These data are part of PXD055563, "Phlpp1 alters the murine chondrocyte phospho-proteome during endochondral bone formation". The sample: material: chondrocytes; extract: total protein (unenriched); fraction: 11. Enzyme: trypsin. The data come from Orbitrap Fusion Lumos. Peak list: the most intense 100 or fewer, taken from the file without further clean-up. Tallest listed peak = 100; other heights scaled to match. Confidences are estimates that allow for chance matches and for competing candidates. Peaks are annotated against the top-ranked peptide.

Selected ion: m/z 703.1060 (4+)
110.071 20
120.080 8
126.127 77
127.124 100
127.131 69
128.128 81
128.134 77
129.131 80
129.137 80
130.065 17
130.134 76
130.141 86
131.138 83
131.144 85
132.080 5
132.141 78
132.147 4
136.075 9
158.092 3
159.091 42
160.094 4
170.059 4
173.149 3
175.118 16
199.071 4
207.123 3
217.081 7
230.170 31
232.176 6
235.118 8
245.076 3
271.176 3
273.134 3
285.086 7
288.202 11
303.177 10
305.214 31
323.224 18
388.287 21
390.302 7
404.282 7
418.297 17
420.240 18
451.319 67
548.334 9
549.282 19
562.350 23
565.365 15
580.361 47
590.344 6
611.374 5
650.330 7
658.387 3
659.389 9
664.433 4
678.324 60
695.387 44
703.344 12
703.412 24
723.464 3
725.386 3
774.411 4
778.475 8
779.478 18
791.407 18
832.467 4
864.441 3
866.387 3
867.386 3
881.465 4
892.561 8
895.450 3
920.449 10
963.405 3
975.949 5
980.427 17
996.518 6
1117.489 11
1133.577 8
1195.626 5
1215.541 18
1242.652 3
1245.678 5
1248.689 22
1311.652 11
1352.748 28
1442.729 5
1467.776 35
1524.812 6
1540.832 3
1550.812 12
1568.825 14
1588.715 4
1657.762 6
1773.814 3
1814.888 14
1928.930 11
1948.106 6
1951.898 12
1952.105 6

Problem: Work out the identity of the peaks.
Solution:
y1 +K[TMTpro]: 451.319
y2 +E: 580.361
y3 +D: 695.387
y4 +W: 881.465
b1 +[TMTpro]-D: 420.240
b2 +E: 549.282
b3 +E: 678.324
b4 +L: 791.407
b5 +E: 920.449
b6 +K[TMTpro]: 1352.748
b7 +D: 1467.776
b8 +T: 1568.825
b10 +MD: 1814.888
b11 +N: 1928.930
y2-H2O: 562.350
y4-NH3: 864.441
b7-H2O++: 725.386
b8-H2O: 1550.812
a3: 650.330
a8: 1540.832
internal DT-H2O: 199.071
internal DT: 217.081
internal DE: 245.076
internal K[TMTpro]D: 548.334
imm(W): 159.091
whole tag: 305.214
tag reporter: 126.127
tag reporter: 127.124
tag reporter: 127.131
tag reporter: 128.128
tag reporter: 128.134
tag reporter: 129.131
tag reporter: 129.137
tag reporter: 130.134
tag reporter: 130.141
tag reporter: 131.138
tag reporter: 131.144
tag reporter: 132.141
tag reporter: 132.147
imm(W) iso1: 160.094

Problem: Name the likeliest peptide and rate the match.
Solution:
1. [TMTpro]-DEELEK[TMTpro]DTMDNWDEK[TMTpro] (prob. 99%)

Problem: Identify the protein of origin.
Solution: Zinc finger CCCH domain-containing protein 15 (Zc3h15, Q3TIV5), residues 142 to 156.

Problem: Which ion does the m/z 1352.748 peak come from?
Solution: m/z 1352.748 is b6: the first 6 residues (DEELEK), charge 1+.

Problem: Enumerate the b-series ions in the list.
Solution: b1, b2, b3, b4, b5, b6, b7, b8, b10 and b11.

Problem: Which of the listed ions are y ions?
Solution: y1, y2, y3 and y4.